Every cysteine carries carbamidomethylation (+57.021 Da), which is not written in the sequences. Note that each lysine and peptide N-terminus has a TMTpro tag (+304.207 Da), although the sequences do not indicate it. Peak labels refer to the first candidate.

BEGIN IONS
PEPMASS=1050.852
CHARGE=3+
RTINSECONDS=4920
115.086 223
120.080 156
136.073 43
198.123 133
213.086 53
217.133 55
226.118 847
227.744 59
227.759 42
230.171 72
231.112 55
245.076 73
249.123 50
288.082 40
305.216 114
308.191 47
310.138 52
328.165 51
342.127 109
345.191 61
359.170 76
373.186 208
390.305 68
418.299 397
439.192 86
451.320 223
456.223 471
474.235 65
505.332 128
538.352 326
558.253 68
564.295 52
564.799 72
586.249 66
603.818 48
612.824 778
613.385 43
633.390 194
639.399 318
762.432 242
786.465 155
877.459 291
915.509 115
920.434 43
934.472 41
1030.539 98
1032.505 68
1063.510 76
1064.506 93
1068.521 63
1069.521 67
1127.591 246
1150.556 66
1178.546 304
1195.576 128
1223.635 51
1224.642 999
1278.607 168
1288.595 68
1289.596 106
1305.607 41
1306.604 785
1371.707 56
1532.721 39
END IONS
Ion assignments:
  451.320 y1 +K
  538.352 y2 +S
  639.399 y3 +T
  786.465 y4 +F
  915.509 y5 +E
  1030.539 y6 +D
  1127.591 y7 +P
  564.295 y7^2
  1224.642 y8 +P
  612.824 y8^2
  1371.707 y9 +F
  418.299 b1 +I
  505.332 b2 +S
  633.390 b3 +Q
  762.432 b4 +E
  877.459 b5 +D
  934.472 b6 +G
  1178.546 b8 +DE
  1306.604 b9 +Q
  603.818 y8-H2O^2
  1288.595 b9-H2O
  390.305 a1
  1150.556 a8
  1278.607 a9
  198.123 internal QP-CO
  213.086 internal PD
  226.118 internal QP
  231.112 internal FT-H2O
  245.076 internal ED
  249.123 internal FT
  288.082 internal DGD
  310.138 internal PPD
  342.127 internal PDE
  373.186 internal PQF
  474.235 internal PQFT
  586.249 internal PPDEF
  120.080 F immonium
  305.216 whole tag
  564.799 y7^2 M+1
  1289.596 b9-H2O M+1
Ranked matches:
#1 ISQEDGDEQPQFTFPPDEFTSK [99%]
Formula: C128[13C]14H210N28[15N]4O48
Backbone bonds with an ion: 17 of 21
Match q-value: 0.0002
Species: Homo sapiens
Observed mass: 3149.534 Da

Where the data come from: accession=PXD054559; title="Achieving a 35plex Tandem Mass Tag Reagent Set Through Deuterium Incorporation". Derived from Homo sapiens. Sample conditions: material: cells. Enzyme: trypsin. Fragmentation was carried out by HCD.